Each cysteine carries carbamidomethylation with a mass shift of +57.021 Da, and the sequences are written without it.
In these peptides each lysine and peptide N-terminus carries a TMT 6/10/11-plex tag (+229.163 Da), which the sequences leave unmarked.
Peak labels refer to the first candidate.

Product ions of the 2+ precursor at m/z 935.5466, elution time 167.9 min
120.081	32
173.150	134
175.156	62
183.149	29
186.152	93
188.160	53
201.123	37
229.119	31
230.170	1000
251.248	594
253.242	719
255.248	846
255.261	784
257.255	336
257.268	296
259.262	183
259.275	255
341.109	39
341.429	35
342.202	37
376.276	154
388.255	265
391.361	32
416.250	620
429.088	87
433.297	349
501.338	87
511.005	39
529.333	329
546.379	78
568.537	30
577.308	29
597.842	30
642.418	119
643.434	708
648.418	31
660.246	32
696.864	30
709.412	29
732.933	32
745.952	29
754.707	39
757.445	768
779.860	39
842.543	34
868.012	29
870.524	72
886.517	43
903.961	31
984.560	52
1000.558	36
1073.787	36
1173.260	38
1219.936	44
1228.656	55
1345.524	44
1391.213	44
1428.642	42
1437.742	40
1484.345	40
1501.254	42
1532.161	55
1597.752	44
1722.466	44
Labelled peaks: 230.170 -> cleaved tag, 757.445 -> b(4), 643.434 -> y(4), 416.250 -> b(1), 433.297 -> y(2), 529.333 -> b(2), 388.255 -> a(1), 376.276 -> y(1), 642.418 -> b(3), 501.338 -> a(2), 546.379 -> y(3), 870.524 -> b(5), 1228.656 -> y(9), 984.560 -> b(6), 886.517 -> y(6), 342.202 -> internal IID, 1000.558 -> y(7)
Assignment: WIIDINQDPLGK (confidence 0.99)
Molecular formula: C81[13C]8H142N18[15N]2O23
Calculated mass: 1869.0766 Da
Matched intensity: 46%
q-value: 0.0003
From protein: Alpha-galactosidase (A0A3Q2CEZ1)
Location: 303-314
Taxon: Cyprinodon variegatus
Neutral mass: 1869.079 Da
Stretches of unproven order: Q7-D8

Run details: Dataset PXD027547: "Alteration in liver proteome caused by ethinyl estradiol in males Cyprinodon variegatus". Sample source (organism): Cyprinodon variegatus. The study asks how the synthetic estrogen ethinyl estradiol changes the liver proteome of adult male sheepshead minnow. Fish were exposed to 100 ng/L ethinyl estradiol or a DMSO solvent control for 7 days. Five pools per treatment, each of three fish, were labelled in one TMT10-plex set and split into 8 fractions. Recorded for this sample: run type: fraction series; material: liver; sex: male; TMT mix: 5 ethinyl estradiol 100 ng/L pools and 5 solvent control (DMSO) pools; time: 7 days exposure. The protease used was trypsin. Instrument for these spectra: LTQ Orbitrap Elite.